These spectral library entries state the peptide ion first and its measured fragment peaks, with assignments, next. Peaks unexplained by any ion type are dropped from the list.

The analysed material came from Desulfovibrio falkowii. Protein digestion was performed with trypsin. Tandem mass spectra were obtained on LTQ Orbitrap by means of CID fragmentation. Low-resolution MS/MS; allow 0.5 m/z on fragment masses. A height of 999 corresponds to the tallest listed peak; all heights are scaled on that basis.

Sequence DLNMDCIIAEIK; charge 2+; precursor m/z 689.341
228.96	142 <b2>
474.14	137 <b4>
575.32	270 <y10²⁺>
680.21	301 <prec-H2O²⁺>
788.28	111 <b7-NH3>
805.09	148 <b7>
904.52	999 <y8>
918.19	132 <b8>
1035.29	298 <y9>
1118.32	98 <b10>
1149.34	483 <y10>
Conf.: 0.99